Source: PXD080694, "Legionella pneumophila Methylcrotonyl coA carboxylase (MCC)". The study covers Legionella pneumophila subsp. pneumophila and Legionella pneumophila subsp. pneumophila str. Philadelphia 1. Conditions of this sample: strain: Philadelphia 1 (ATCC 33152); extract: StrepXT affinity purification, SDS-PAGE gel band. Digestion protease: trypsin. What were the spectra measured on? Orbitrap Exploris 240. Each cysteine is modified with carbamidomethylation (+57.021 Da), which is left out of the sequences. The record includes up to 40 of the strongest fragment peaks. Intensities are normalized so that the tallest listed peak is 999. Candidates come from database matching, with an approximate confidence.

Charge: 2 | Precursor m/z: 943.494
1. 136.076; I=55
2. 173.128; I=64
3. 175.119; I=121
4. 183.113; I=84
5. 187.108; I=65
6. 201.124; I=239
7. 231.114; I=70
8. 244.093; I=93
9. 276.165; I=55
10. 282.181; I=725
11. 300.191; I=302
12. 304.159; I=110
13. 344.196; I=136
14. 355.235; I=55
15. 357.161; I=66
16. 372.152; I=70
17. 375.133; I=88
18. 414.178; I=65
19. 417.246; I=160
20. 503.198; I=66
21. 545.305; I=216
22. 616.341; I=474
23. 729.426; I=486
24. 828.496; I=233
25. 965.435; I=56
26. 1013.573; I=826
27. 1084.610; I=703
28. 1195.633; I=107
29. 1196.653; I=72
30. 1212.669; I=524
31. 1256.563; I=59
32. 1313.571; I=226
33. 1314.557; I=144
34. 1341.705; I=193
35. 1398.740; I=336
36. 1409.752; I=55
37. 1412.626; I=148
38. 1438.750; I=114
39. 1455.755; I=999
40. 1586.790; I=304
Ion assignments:
y(1) +R: 175.119
y(2) +T(+27.99): 304.159
y(3) +I: 417.246
y(4) +Q: 545.305
y(5) +A: 616.341
y(6) +L: 729.426
y(7) +V: 828.496
y(9) +AN: 1013.573
y(10) +A: 1084.610
y(11) +Q: 1212.669
y(13) +GE: 1398.740
y(14) +G: 1455.755
y(15) +M: 1586.790
b(2) +IS: 201.124
b(3) +V: 300.191
y(11)-NH3: 1195.633
b(2)-H2O: 183.113
b(3)-H2O: 282.181
a(2): 173.128
int(SV): 187.108
int(VM): 231.114
int(GGE): 244.093
int(GGEQ): 372.152
int(MGGE): 375.133
Call: ISVMGGEQAANVLAQIT(+27.99)R
Estimated confidence: 0.85
Not ruled out: none of these (0.15)
PTMs: formylation on T17
Molecular formula: C79H136N24O27S
Share of listed intensity explained: 83%
Backbone bonds with an ion: 14 of 17
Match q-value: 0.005
Protein's organism: Legionella pneumophila
Neutral mass: 1884.973 Da
Order taken from the database: I1-S2, G6-E7, A10-N11